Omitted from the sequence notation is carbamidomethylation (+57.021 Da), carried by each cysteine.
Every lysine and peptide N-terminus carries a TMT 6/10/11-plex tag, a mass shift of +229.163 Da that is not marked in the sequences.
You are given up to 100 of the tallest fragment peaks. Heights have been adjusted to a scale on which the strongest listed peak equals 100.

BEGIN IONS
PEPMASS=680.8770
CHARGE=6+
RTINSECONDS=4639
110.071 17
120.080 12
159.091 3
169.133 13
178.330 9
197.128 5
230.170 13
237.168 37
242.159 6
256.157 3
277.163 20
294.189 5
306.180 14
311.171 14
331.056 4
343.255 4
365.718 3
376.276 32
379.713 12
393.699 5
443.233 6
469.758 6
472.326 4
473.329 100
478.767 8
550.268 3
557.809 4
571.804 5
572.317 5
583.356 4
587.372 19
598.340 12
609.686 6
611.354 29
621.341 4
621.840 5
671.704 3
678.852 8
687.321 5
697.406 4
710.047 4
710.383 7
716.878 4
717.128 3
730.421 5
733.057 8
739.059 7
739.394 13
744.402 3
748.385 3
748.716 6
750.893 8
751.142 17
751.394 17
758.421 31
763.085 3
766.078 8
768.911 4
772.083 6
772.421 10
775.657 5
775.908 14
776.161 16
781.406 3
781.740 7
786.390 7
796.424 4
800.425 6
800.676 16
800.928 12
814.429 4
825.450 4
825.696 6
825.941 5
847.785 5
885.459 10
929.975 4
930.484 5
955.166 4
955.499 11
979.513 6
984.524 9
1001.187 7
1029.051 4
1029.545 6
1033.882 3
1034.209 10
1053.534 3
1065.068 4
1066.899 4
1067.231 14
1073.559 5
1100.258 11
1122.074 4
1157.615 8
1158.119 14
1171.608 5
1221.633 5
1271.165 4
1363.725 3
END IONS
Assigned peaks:
* 376.276 = y1 +K
* 473.329 = y2 +P
* 237.168 = y2^2+
* 587.372 = y3 +N
* 294.189 = y3^2+
* 733.057 = y18^3+
* 343.255 = b1 +I
* 611.354 = b3 +MH
* 306.180 = b3^2+
* 758.421 = b4 +F
* 379.713 = b4^2+
* 478.767 = b6^2+ +PT
* 571.804 = b7^2+ +W
* 621.341 = b8^2+ +V
* 678.852 = b9^2+ +D
* 609.686 = b11^3+ +LK
* 671.704 = b13^3+ +GE
* 710.047 = b14^3+ +D
* 739.059 = b15^3+ +S
* 1157.615 = b16^2+ +V
* 772.083 = b16^3+
* 1363.725 = b20^2+
* 955.166 = b21^3+ +H
* 1033.882 = b23^3+ +HV
* 1066.899 = b24^3+ +V
* 469.758 = b6-18^2+
* 583.356 = a3
* 169.133 = internal VP-28
* 197.128 = internal VP
* 311.171 = internal PVN
* 687.321 = internal PDTVHH
* 110.071 = H immonium
* 120.080 = F immonium
* 159.091 = W immonium
* 230.170 = tag ion
* 621.840 = b8^2+ isotope
* 710.383 = b14^3+ isotope
* 739.394 = b15^3+ isotope
* 772.421 = b16^3+ isotope
* 955.499 = b21^3+ isotope
* 1034.209 = b23^3+ isotope
* 1067.231 = b24^3+ isotope
* 1158.119 = b16^2+ isotope
Call: IMHFPTWVDLKGEDSVPDTVHHVVVPVNPK
ID confidence: near certain, 99%
Not ruled out: none
Mods: only the fixed ones | Elemental formula: C180[13C]12H298N43[15N]3O49S | Bond coverage: 20 of 29 | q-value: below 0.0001 | Neutral mass: 4079.218 Da

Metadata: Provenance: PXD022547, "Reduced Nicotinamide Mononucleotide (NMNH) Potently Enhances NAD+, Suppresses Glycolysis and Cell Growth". Material from Homo sapiens was analysed. Experimental condition: material: cultured cells. Proteins were cut into peptides with trypsin. The spectra come from Orbitrap Fusion Lumos, and fragmentation was by HCD.